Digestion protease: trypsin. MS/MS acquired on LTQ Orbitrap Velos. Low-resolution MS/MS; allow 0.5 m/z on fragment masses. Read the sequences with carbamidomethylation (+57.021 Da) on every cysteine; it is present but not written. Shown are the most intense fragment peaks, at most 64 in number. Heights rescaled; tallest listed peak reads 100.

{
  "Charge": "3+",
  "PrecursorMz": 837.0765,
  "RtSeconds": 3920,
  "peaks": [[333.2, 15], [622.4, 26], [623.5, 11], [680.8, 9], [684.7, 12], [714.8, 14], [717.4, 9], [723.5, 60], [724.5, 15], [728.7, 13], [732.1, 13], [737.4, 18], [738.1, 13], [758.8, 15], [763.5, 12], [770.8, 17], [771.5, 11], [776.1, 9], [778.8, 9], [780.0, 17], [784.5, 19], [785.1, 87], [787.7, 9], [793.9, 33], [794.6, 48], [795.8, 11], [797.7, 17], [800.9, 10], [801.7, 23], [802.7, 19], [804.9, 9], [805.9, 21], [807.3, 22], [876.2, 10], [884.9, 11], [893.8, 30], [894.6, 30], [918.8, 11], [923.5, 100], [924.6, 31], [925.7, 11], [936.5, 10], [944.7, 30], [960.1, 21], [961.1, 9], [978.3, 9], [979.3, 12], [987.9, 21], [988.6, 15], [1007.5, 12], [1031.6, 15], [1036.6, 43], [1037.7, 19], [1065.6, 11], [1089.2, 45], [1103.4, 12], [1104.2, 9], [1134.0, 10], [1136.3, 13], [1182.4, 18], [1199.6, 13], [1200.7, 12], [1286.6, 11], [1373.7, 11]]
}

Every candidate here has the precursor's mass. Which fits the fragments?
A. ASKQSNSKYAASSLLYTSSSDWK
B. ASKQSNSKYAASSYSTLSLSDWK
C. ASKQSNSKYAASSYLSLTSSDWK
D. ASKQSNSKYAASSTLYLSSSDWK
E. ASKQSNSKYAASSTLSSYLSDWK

The answer is C. Count the b and y ions that match: 13 for A, 13 for B, 19 for C, 13 for D and 12 for E.

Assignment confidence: firm
Assigned peaks: 333.2: y2, 622.4: y5, 623.5: y5 M+1, 723.5: y6, 724.5: y6 M+1, 737.4: b14++, 758.8: y14++, 793.9: b15++, 893.8: b17++, 923.5: y8, 924.6: y8 M+1, 944.7: b18++, 1031.6: b20++, 1036.6: y9, 1037.7: y9 M+1, 1065.6: b10, 1089.2: b21++, 1182.4: b22++, 1199.6: y10, 1200.7: y10 M+1, 1286.6: y11, 1373.7: y12